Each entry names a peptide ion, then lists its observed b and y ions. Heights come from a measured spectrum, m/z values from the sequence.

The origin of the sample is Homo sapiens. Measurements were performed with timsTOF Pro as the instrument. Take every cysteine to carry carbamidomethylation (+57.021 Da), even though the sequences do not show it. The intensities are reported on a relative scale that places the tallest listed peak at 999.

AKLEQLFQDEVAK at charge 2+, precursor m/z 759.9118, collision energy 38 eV
313.223 999 b_3
317.218 572 y_3
442.266 951 b_4
446.261 579 y_4
561.288 696 y_5
570.325 613 b_5
683.409 593 b_6
689.346 469 y_6
830.477 668 b_7
836.415 868 y_7
949.499 627 y_8
958.536 531 b_8
1073.563 393 b_9
1077.557 765 y_9
1202.605 565 b_10
1206.600 799 y_10
1301.674 634 b_11
1319.684 503 y_11

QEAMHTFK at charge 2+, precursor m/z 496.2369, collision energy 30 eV
294.181 999 y_2
395.229 759 y_3
532.288 593 y_4
663.328 353 y_5
734.365 458 y_6
863.408 315 y_7

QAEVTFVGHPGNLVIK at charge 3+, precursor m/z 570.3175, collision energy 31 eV
359.265 350 y_3
370.737 535 y_7²⁺
428.214 362 b_4
439.266 366 y_8²⁺
517.311 436 y_10²⁺
586.392 284 y_5
590.846 275 y_11²⁺
641.369 419 y_12²⁺
643.414 370 y_6
690.904 456 y_13²⁺
740.466 999 y_7
755.425 493 y_14²⁺
934.547 358 y_9
1033.615 181 y_10
1180.684 362 y_11
1281.731 234 y_12